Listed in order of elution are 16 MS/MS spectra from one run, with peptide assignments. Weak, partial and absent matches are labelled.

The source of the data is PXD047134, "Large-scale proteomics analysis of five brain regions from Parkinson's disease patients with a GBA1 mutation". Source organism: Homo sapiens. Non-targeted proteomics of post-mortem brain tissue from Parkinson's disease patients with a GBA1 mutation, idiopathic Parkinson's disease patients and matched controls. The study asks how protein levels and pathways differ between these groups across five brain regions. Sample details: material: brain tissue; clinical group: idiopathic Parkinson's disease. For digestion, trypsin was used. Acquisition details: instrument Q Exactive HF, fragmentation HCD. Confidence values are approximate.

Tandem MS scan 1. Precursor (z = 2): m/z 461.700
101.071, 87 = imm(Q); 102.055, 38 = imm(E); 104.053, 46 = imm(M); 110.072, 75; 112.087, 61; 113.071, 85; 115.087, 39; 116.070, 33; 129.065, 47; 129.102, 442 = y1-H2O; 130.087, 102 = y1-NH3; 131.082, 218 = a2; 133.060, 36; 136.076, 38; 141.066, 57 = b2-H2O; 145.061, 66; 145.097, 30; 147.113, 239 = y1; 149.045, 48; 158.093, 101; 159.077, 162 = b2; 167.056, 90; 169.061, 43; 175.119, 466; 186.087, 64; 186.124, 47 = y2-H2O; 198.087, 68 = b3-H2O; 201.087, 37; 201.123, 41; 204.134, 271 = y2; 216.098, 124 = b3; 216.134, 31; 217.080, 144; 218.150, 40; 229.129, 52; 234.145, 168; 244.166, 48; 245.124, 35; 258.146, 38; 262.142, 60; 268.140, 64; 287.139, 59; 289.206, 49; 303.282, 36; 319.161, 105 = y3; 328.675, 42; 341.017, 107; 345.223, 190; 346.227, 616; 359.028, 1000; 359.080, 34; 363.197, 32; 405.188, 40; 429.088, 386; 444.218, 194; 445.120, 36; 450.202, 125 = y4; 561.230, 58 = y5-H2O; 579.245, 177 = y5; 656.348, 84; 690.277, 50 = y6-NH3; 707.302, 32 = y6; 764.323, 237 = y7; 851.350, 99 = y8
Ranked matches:
  ASGQEMN[Deamidated]GK: 0.99
Mods: deamidation on N7 | Intensity explained: 36%

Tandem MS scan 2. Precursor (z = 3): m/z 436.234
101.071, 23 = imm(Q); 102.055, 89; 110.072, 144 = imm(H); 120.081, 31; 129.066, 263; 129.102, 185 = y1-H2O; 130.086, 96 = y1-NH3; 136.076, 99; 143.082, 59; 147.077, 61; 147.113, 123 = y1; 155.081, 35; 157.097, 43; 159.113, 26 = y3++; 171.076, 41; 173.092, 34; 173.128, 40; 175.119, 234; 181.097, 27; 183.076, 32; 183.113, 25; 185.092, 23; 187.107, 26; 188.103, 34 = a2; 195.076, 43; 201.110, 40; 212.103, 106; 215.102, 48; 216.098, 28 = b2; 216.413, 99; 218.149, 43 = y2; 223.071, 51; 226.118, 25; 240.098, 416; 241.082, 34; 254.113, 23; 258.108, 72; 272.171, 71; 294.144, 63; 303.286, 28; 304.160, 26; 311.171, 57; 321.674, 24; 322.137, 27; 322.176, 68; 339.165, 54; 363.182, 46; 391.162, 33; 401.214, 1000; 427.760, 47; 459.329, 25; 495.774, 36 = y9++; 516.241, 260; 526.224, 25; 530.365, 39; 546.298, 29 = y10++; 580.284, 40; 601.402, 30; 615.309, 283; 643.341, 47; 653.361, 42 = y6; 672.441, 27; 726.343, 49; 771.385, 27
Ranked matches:
  NTTSHLHQAVAK: 0.75

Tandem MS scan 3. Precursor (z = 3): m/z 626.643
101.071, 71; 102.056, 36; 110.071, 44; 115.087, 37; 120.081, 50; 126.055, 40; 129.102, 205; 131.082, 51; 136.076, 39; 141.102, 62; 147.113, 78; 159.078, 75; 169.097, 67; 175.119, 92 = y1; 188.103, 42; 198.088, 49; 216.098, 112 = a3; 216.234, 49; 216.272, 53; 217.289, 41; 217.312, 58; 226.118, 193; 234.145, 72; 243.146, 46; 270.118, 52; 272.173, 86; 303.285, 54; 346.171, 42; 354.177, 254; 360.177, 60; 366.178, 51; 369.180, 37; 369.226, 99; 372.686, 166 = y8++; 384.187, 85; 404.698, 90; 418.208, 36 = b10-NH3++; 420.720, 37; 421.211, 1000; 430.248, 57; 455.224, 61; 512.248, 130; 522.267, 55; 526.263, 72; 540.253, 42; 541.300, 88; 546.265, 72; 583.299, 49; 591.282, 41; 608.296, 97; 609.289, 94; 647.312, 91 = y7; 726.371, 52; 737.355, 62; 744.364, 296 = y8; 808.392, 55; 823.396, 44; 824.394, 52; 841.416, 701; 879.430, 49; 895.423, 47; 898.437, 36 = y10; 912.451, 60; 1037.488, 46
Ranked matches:
  DGARGAPGAVGAPGPAGATGDR: 0.30

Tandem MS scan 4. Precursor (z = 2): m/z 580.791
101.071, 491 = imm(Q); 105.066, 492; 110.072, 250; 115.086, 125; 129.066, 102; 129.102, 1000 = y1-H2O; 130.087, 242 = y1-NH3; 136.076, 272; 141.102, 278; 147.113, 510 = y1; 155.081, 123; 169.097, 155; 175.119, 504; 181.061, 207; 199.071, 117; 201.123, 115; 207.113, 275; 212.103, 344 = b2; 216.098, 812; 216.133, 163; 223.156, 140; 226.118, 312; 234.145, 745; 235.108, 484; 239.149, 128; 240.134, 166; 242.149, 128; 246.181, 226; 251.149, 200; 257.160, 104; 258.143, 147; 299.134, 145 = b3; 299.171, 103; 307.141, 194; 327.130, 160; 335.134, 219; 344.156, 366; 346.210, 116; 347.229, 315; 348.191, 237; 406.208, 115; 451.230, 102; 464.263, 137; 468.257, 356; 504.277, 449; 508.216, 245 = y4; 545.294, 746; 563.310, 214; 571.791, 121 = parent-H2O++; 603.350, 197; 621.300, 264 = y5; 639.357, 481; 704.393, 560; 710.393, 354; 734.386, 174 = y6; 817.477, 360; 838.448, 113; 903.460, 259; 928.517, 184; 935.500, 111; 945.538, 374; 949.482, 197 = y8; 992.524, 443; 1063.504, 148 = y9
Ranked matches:
  PNSQILSC[Carbamidomethyl]NK: 0.90
Mods: carbamidomethylation on C8 | Intensity explained: 22%

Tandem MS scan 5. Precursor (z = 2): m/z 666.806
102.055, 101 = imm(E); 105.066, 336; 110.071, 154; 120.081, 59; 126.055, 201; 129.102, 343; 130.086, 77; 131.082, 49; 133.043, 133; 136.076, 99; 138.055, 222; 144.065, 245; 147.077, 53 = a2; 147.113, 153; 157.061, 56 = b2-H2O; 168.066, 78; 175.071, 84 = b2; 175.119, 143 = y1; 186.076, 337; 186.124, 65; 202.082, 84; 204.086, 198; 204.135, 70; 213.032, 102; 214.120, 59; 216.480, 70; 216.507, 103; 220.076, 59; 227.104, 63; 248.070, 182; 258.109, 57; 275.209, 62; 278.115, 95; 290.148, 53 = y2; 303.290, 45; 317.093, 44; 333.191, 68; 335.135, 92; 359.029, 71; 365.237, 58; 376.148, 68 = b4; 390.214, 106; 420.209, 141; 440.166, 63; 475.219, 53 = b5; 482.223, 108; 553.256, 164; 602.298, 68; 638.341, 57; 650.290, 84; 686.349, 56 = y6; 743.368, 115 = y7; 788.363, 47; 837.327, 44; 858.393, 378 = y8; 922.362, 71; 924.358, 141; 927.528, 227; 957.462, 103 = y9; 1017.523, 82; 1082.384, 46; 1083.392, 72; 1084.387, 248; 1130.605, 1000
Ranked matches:
  SSSNVN[Deamidated]GGPELDR: 0.90
Mods: deamidation on N6 | Intensity explained: 15%

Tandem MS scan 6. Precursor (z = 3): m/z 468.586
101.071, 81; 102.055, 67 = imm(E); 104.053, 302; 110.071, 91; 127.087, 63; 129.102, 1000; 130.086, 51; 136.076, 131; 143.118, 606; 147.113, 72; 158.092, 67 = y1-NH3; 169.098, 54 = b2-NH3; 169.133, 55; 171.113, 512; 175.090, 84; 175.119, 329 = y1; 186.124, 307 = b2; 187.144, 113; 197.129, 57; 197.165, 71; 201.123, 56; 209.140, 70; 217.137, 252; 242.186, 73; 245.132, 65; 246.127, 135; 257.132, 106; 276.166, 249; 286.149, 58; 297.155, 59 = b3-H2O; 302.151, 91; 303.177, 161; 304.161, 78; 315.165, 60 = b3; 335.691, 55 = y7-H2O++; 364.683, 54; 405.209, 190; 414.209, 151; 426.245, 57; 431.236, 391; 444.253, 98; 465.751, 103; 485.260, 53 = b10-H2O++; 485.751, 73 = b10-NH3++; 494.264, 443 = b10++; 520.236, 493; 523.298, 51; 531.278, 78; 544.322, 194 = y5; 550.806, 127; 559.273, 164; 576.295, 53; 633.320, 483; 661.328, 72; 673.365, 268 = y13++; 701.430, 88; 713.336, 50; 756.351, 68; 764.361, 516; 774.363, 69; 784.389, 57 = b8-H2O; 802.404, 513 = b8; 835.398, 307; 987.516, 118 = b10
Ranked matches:
  GKEELSASGKGSPR with an M+1 precursor: 0.50

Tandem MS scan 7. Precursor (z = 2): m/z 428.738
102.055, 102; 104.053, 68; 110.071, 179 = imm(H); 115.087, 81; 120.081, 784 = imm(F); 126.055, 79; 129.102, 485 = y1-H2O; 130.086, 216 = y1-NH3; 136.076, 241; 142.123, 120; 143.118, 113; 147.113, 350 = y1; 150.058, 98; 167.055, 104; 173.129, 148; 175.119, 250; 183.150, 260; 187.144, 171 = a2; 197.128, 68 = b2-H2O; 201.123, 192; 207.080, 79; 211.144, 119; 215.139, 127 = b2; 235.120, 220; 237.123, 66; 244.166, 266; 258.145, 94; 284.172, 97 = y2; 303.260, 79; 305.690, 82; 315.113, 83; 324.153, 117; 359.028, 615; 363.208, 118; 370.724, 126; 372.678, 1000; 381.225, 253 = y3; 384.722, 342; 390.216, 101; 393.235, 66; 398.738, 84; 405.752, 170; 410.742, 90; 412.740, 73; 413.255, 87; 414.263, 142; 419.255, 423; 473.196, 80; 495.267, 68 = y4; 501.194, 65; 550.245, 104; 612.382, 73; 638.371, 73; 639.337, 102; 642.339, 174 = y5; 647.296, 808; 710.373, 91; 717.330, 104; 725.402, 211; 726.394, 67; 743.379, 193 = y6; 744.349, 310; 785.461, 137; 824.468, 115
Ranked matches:
  LTFNPHK: 0.99
Mods: none | Intensity explained: 26% | Specificity: one end was not made by the enzyme

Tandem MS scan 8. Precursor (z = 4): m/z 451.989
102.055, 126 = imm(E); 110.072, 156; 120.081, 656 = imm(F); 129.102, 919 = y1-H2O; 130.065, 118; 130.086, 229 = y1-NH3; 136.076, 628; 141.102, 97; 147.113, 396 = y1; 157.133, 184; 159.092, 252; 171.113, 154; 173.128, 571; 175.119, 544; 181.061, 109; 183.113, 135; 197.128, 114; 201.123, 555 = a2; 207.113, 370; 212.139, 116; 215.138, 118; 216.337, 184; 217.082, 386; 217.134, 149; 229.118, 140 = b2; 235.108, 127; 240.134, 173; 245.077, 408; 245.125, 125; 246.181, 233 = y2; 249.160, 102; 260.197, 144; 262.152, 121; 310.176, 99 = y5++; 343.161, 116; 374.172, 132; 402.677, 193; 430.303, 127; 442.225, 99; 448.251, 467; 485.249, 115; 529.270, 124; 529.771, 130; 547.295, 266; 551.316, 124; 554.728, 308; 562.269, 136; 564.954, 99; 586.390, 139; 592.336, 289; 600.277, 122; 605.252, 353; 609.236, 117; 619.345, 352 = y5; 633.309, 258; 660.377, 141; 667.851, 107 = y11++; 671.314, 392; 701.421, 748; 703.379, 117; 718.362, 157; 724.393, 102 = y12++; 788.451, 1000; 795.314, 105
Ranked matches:
  LN[Deamidated]EIDKESQKPFEVK: 0.85
Mods: deamidation on N2 | Intensity explained: 25%

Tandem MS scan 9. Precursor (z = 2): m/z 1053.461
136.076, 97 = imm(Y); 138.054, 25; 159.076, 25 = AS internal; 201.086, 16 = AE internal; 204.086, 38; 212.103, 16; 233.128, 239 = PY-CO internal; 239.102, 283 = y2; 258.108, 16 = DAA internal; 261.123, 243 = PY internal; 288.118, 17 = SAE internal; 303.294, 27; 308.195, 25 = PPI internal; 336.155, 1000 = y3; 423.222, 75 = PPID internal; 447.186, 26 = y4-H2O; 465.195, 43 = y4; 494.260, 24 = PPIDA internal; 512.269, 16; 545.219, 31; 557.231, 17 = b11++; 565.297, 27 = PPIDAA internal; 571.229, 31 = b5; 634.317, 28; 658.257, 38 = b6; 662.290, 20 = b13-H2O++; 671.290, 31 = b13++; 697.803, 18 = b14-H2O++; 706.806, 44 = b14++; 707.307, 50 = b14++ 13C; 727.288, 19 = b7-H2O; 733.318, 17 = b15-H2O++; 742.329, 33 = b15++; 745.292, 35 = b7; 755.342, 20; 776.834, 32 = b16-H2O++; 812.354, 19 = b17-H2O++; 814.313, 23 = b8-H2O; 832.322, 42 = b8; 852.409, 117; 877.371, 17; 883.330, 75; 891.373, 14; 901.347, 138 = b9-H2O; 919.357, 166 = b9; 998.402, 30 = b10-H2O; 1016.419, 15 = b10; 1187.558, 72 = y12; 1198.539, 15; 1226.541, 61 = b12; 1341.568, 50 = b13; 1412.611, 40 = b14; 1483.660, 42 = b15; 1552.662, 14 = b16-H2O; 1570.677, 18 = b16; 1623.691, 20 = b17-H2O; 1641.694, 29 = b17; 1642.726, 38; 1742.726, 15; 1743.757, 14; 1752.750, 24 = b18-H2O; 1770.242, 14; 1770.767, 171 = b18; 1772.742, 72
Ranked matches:
  TATC[Carbamidomethyl]HSSSSPPIDAASAEPYG: 0.99
Mods: carbamidomethylation on C4 | Intensity explained: 86% | Specificity: one end was not made by the enzyme

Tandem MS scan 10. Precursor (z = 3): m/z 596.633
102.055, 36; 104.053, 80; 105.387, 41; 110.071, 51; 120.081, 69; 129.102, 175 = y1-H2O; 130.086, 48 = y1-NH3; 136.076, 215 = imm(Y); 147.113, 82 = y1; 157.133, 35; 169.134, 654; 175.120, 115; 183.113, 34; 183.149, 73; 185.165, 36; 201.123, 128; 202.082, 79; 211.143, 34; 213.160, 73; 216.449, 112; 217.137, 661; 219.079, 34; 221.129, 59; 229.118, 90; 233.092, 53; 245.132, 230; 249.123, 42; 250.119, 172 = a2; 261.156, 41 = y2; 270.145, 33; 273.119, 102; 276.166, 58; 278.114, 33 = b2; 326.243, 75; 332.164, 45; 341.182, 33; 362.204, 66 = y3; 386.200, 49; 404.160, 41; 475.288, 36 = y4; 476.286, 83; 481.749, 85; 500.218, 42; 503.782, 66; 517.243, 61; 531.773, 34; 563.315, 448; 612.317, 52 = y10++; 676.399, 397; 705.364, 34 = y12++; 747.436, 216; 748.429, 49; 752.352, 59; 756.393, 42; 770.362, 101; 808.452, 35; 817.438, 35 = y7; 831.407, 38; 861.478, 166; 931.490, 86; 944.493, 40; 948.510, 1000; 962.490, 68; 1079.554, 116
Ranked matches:
  NYTSVYDKNN[Deamidated]LLTNK: 0.45
  NYTSVYDKN[Deamidated]NLLTNK: 0.45
Too few site-determining ions to place the modification firmly.

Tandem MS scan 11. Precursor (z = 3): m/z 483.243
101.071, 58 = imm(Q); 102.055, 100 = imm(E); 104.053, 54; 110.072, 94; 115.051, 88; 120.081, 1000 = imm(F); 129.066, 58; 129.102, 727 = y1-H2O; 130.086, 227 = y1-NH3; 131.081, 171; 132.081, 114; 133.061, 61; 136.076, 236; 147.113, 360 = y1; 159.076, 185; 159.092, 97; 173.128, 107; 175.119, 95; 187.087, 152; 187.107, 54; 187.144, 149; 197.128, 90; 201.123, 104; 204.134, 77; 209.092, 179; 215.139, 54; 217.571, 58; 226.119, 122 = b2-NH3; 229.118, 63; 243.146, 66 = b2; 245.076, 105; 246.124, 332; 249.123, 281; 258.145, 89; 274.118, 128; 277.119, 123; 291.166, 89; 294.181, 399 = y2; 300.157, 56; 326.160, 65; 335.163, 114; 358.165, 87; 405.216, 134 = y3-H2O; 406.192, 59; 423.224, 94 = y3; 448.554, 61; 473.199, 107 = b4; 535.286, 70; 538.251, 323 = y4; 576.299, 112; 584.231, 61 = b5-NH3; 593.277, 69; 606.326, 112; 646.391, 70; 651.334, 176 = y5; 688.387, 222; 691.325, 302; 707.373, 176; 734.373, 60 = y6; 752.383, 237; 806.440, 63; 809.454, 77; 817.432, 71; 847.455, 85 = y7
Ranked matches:
  NKDDQIT[Dehydrated]LDEFK: 0.70

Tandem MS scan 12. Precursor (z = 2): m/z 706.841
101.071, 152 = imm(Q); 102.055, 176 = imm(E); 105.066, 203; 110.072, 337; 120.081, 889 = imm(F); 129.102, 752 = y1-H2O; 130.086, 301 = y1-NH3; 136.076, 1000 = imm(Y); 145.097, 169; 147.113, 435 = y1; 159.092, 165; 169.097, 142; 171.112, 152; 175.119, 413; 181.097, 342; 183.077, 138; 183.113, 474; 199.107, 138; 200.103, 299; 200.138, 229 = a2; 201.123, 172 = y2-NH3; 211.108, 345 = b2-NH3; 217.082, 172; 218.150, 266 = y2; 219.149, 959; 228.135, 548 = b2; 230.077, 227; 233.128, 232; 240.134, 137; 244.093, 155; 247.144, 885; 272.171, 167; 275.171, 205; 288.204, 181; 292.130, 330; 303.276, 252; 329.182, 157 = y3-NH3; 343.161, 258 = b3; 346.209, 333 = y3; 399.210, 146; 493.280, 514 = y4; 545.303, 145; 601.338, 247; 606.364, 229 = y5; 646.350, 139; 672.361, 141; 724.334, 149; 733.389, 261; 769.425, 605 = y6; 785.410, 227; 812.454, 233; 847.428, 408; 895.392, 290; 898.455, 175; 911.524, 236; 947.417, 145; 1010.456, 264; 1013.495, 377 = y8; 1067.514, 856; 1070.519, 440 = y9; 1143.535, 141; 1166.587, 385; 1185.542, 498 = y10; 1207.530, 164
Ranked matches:
  LNDGN[Deamidated]EYLFQAK: 0.98
Mods: deamidation on N5 | Intensity explained: 43%

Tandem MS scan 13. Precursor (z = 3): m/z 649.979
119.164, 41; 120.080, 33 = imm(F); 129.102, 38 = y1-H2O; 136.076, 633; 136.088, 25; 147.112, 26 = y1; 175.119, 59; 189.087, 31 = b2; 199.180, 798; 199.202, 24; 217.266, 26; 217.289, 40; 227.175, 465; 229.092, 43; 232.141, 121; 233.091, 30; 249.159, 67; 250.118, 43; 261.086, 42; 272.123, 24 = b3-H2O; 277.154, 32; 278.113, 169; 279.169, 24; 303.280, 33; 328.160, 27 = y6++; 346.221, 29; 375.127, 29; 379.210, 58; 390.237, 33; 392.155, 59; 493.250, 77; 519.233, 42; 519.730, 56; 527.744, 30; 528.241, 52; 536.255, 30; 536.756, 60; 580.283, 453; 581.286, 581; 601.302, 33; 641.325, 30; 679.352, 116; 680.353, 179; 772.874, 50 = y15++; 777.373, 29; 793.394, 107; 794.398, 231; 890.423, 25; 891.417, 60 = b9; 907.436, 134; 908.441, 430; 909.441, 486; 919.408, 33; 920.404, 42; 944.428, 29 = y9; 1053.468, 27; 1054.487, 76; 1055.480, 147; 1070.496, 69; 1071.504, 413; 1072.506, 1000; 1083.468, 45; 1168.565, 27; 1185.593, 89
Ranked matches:
  STTNPGSFVLTGMHN[Deamidated]GQAK: 0.35

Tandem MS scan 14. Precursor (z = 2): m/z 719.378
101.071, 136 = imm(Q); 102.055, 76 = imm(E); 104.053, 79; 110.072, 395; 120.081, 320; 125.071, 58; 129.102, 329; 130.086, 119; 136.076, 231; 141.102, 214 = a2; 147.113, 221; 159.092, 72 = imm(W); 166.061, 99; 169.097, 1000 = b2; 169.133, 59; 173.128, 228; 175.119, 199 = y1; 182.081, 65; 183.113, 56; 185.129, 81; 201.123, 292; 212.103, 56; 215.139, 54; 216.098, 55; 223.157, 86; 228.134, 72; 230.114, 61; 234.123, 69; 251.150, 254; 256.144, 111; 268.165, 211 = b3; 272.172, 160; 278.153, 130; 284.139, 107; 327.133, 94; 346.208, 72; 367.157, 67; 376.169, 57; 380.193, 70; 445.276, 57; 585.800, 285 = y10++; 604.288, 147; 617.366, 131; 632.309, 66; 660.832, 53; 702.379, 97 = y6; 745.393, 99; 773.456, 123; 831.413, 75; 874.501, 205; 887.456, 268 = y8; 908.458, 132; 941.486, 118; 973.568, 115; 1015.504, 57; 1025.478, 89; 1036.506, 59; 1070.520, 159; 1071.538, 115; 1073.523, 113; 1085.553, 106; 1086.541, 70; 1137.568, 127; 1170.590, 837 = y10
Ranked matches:
  PAVPWGQGVEIER: 0.99
Mods: none | Intensity explained: 35% | Specificity: one end was not made by the enzyme

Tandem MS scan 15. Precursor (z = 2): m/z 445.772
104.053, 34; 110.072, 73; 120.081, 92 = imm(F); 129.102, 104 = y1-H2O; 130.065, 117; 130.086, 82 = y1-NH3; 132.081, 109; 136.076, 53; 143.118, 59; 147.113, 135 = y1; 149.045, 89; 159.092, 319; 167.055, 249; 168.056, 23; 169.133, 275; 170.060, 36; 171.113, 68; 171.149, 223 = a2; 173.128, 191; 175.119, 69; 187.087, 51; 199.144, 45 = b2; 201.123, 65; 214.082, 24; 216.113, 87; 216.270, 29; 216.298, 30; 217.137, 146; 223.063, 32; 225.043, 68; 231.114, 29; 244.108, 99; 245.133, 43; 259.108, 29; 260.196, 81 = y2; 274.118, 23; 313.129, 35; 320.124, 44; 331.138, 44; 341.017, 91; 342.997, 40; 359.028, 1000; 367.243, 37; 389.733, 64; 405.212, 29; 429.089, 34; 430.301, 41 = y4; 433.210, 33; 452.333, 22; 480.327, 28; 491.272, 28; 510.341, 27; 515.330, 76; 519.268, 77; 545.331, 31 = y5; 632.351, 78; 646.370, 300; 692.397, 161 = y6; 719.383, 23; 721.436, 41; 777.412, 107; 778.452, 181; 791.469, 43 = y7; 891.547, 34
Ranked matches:
  VVFN[Deamidated]GLLK: 0.95
Mods: deamidation on N4 | Intensity explained: 17%

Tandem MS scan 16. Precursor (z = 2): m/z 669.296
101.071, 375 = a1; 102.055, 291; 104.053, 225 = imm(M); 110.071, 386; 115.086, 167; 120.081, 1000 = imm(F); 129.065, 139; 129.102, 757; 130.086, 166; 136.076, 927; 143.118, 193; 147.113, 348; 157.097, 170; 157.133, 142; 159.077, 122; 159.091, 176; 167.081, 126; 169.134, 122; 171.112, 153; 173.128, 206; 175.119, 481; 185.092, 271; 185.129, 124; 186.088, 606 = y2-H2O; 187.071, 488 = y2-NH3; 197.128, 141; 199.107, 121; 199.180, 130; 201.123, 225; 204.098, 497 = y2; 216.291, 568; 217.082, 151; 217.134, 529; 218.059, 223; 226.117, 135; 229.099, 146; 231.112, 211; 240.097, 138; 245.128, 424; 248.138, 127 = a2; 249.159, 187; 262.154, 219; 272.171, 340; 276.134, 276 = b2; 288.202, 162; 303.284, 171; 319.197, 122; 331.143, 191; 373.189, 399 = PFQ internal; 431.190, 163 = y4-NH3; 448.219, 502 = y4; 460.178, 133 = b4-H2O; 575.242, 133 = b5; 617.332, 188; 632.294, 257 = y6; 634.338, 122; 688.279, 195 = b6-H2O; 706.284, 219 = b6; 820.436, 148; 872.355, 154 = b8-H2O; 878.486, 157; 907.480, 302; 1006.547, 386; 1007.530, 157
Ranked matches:
  QFDSPMPSPFQG: 0.85
Mods: none | Intensity explained: 33% | Specificity: one end was not made by the enzyme